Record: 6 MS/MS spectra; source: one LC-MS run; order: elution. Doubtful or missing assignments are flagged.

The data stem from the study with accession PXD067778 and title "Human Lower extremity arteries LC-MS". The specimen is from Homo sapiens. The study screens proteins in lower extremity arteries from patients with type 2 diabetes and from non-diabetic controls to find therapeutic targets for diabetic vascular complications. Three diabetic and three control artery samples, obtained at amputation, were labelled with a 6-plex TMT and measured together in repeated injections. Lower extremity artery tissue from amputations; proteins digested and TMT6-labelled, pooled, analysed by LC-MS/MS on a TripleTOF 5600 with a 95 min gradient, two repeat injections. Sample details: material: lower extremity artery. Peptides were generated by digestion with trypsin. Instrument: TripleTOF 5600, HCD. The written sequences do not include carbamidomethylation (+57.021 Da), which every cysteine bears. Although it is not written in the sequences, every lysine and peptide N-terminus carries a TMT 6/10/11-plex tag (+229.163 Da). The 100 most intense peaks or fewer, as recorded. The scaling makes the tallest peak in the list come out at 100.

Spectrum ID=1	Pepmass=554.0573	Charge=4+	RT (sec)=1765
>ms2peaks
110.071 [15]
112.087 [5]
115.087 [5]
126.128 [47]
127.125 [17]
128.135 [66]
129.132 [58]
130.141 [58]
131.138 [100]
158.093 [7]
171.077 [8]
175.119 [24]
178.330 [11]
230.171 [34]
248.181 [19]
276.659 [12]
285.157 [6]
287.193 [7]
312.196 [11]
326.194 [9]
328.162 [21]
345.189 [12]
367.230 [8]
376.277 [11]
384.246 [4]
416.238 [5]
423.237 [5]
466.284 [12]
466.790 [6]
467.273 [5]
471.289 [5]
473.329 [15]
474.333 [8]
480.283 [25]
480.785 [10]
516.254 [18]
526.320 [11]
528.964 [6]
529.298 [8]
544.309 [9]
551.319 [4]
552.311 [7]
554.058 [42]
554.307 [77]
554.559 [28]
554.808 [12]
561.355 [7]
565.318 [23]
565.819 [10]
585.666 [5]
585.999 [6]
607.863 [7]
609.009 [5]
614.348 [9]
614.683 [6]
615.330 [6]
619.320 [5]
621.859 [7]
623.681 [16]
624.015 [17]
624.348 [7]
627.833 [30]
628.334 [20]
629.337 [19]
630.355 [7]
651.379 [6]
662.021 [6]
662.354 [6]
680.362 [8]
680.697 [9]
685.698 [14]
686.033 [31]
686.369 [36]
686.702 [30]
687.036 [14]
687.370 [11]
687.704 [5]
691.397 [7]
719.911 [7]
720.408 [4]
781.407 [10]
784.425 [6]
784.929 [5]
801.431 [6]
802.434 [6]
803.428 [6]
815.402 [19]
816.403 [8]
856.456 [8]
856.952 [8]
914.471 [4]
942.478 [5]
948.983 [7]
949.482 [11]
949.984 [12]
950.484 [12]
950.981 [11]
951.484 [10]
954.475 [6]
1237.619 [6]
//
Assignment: GEKGEP(ox)GLRGEIGNP(ox)GR
Reliability: medium, 75%
Next best: something unlisted, very low, 25%
What each peak is:
175.119,y1
345.189,y3
516.254,y5
815.402,y8
627.833,y12^2+
287.193,b1
416.238,b2
480.283,b5^2+
565.318,b7^2+
621.859,b8^2+
528.964,b11^3+
585.666,b13^3+
623.681,b14^3+
158.093,y1-17
328.162,y3-17
954.475,y9-17
619.320,y12-17^2+
691.397,b9-17^2+
719.911,b10-17^2+
784.425,b11-17^2+
554.058,precursor^4+
285.157,int(IGN)
112.087,imm. R-17
230.171,intact tag
126.128,reporter ion
127.125,reporter ion
128.135,reporter ion
129.132,reporter ion
130.141,reporter ion
131.138,reporter ion
480.785,b5^2+ M+1
529.298,b11^3+ M+1
554.307,precursor^4+ M+1
554.559,precursor^4+ M+2
554.808,precursor^4+ M+3
565.819,b7^2+ M+1
585.999,b13^3+ M+1
624.015,b14^3+ M+1
624.348,b14^3+ M+2
628.334,y12^2+ M+1
720.408,b10-17^2+ M+1
784.929,b11-17^2+ M+1
816.403,y8 M+1

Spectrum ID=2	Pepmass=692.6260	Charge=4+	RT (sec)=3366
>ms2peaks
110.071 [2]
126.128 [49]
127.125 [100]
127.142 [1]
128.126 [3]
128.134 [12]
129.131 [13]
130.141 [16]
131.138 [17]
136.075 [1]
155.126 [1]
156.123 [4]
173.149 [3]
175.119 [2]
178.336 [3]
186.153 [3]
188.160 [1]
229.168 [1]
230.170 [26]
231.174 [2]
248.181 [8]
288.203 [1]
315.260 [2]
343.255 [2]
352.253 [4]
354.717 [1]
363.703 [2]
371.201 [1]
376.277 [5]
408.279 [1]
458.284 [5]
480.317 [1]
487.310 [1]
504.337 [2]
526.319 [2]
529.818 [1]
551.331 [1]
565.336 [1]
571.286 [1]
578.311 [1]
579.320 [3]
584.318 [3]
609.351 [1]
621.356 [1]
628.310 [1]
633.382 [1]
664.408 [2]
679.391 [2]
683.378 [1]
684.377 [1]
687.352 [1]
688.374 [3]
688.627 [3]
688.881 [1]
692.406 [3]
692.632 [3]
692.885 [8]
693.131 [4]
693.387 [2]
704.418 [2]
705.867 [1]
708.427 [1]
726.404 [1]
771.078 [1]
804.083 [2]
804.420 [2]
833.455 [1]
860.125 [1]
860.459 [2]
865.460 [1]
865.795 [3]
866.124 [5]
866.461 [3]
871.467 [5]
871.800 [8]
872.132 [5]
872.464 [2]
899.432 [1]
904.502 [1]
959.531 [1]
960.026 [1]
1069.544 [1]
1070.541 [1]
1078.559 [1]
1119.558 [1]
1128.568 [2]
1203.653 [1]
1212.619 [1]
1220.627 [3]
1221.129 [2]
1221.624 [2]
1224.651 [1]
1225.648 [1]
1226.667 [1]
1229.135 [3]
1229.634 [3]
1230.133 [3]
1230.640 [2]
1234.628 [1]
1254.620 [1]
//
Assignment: LDKENALDRAEQAEAEQK plus a sodium ion in place of a proton (+21.982 Da), site not determined
Reliability: fairly high, 90%
What each peak is:
376.277,y1
504.337,y2
633.382,y3
704.418,y4
833.455,y5
904.502,y6
1254.620,y9
705.867,y10^2+
578.311,y16^4+
343.255,b1
458.284,b2
408.279,b3^2+
529.818,b5^2+
565.336,b6^2+
679.391,b8^2+
579.320,b11^3+
487.310,y2-17
315.260,a1
688.374,precursor-17^4+
692.632,precursor^4+
230.170,intact tag
126.128,reporter ion
127.125,reporter ion
128.126,reporter ion
128.134,reporter ion
129.131,reporter ion
130.141,reporter ion
131.138,reporter ion
231.174,intact tag M+1
688.627,precursor-17^4+ M+1
688.881,precursor-17^4+ M+2
692.885,precursor^4+ M+1
693.131,precursor^4+ M+2
693.387,precursor^4+ M+3

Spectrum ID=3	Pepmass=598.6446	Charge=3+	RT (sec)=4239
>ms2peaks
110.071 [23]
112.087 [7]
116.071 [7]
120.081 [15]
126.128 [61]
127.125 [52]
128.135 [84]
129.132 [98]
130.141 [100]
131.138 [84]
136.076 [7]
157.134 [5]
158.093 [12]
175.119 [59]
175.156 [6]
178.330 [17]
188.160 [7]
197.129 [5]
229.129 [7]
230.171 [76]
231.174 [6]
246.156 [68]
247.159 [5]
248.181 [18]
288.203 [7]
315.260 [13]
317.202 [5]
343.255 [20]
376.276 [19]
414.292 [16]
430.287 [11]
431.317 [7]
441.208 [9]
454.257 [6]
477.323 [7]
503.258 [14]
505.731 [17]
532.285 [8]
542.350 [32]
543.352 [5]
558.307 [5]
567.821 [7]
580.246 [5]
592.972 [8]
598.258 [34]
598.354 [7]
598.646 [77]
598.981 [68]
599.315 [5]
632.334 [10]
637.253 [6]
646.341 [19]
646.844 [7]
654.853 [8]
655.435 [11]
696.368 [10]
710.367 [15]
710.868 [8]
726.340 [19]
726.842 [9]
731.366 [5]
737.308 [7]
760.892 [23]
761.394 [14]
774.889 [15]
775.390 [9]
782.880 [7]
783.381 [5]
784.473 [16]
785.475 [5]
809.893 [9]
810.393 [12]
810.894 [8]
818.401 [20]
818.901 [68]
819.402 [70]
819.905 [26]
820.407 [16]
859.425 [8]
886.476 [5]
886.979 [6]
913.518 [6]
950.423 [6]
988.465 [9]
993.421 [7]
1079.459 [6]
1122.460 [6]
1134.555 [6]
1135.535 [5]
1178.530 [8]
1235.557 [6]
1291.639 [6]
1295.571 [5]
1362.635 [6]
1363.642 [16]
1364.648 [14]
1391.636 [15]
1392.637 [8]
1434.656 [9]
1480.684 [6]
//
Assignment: IAQLEEQVEQEAR plus a sodium ion in place of a proton (+21.982 Da), site not determined
Reliability: fairly high, 90%
What each peak is:
175.119,y1
246.156,y2
503.258,y4
731.366,y6
859.425,y7
505.731,y8^2+
726.340,y12^2+
343.255,b1
414.292,b2
542.350,b3
655.435,b4
784.473,b5
158.093,y1-17
229.129,y2-17
993.421,y8-17
1122.460,y9-17
1235.557,y10-17
1362.635,y11-18
1434.656,y12-17
315.260,a1
592.972,precursor-17^3+
598.646,precursor^3+
112.087,imm. R-17
230.171,intact tag
126.128,reporter ion
127.125,reporter ion
128.135,reporter ion
129.132,reporter ion
130.141,reporter ion
131.138,reporter ion
231.174,intact tag M+1
247.159,y2 M+1
543.352,b3 M+1
598.981,precursor^3+ M+1
599.315,precursor^3+ M+2
726.842,y12^2+ M+1
785.475,b5 M+1

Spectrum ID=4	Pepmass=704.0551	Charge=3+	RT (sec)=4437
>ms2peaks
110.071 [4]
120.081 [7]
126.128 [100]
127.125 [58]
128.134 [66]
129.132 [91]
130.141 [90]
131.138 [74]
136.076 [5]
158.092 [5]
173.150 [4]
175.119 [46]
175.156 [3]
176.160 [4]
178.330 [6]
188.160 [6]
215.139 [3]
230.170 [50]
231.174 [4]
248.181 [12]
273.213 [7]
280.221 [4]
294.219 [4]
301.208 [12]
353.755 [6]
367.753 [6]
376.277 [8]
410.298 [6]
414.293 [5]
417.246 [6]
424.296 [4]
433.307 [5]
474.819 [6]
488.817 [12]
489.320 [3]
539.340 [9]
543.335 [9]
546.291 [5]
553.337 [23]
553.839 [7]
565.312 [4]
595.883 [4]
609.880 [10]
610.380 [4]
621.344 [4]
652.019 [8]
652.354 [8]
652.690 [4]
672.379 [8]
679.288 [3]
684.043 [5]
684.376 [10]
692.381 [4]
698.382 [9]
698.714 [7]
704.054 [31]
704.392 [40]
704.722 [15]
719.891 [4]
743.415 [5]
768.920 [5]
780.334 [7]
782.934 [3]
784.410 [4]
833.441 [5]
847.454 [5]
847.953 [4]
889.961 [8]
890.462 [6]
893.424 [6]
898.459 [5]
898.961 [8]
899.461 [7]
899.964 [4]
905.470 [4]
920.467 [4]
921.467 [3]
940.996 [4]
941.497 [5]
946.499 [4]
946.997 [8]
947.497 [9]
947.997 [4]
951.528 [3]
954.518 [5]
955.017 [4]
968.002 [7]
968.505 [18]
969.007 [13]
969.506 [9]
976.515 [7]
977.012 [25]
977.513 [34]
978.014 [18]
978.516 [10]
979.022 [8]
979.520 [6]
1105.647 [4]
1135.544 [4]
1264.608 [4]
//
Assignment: ALEEALEAKEELER, carrying a sodium ion in place of a proton (+21.982 Da) at an undetermined site
Reliability: fairly high, 90%
What each peak is:
175.119,y1
417.246,y3
546.291,y4
684.376,y9^2+
719.891,y10^2+
784.410,y11^2+
905.470,y13^2+
301.208,b1
414.293,b2
543.335,b3
672.379,b4
743.415,b5
782.934,b10^2+
847.454,b11^2+
968.505,b13^2+
158.092,y1-17
273.213,a1
698.382,precursor-17^3+
704.054,precursor^3+
230.170,intact tag
126.128,reporter ion
127.125,reporter ion
128.134,reporter ion
129.132,reporter ion
130.141,reporter ion
131.138,reporter ion
231.174,intact tag M+1
698.714,precursor-17^3+ M+1
704.392,precursor^3+ M+1
704.722,precursor^3+ M+2
847.953,b11^2+ M+1
969.007,b13^2+ M+1
969.506,b13^2+ M+2

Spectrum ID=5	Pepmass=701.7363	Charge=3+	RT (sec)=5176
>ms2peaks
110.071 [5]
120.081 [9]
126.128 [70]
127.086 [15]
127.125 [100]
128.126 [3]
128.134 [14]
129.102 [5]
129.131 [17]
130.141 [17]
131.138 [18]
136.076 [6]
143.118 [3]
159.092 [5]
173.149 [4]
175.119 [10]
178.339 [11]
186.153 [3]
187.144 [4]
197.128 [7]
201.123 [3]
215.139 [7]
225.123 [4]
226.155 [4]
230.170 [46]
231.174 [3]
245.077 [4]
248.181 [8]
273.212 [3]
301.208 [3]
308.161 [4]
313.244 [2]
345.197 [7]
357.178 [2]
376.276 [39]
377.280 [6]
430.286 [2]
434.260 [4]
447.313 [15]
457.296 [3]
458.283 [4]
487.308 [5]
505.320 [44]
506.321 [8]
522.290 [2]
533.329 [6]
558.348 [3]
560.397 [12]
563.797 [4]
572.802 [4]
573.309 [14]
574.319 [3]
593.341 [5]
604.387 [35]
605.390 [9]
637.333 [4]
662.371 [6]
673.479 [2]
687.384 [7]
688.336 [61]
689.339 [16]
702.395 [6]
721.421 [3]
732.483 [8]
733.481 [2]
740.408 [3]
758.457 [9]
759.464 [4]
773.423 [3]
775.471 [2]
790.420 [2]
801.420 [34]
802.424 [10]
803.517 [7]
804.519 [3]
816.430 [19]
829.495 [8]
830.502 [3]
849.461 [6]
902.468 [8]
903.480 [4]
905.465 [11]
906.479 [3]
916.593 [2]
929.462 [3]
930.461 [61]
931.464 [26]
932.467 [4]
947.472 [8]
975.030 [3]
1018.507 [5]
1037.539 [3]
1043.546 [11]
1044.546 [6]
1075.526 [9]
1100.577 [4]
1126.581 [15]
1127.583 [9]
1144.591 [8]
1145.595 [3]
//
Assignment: LALGSRVRAMEAEAAGLR picked at isotope +3
Reliability: medium, 80%
Next best: something unlisted, very low, 20%
What each peak is:
175.119,y1
487.308,y5
687.384,y7
816.430,y8
947.472,y9
1018.507,y10
637.333,y12^2+
929.462,y9-18
930.461,y9-17
126.128,reporter ion
127.125,reporter ion
128.126,reporter ion
128.134,reporter ion
129.131,reporter ion
130.141,reporter ion
131.138,reporter ion
931.464,y9-17 M+1
932.467,y9-17 M+2

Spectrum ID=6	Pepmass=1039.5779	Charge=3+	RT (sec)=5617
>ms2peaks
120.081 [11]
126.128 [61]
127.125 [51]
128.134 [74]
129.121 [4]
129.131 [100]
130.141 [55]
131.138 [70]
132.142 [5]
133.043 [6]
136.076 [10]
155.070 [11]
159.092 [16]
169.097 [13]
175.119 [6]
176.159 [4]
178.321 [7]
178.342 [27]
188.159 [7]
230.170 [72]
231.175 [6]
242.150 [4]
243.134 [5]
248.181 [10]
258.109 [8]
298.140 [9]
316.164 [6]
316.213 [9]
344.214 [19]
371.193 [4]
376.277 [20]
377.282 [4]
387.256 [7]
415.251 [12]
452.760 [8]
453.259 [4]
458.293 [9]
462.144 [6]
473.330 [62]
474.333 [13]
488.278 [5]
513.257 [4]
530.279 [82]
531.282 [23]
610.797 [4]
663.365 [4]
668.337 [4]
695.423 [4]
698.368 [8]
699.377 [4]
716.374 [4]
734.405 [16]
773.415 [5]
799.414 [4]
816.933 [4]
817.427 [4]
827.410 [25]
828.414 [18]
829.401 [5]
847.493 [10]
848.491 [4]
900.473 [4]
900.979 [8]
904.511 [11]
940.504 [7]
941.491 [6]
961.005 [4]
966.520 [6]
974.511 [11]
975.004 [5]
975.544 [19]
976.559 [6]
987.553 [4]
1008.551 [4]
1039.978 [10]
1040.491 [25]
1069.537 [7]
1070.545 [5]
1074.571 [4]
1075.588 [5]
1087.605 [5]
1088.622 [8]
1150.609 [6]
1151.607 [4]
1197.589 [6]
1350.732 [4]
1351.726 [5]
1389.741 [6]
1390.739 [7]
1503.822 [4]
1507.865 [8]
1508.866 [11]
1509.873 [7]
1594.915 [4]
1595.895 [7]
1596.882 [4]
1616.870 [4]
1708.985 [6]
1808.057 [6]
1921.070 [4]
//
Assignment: NADPAELEQIVLSPAFILAAESLPK + a sodium ion in place of a proton (+21.982 Da) (site open)
Reliability: fairly high, 90%
What each peak is:
376.277,y1
473.330,y2
1507.865,y12
1594.915,y13
344.214,b1
415.251,b2
530.279,b3
698.368,b5
827.410,b6
940.504,b7
1069.537,b8
1197.589,b9
513.257,b3-17
387.256,a2
799.414,a6
298.140,int(PAE)
316.164,int(PAF)
371.193,int(LEQ)
120.081,imm. F
230.170,intact tag
126.128,reporter ion
127.125,reporter ion
128.134,reporter ion
129.131,reporter ion
130.141,reporter ion
131.138,reporter ion
132.142,reporter ion M+1
231.175,intact tag M+1
377.282,y1 M+1
474.333,y2 M+1
531.282,b3 M+1
699.377,b5 M+1
828.414,b6 M+1
1070.545,b8 M+1
1508.866,y12 M+1
1509.873,y12 M+2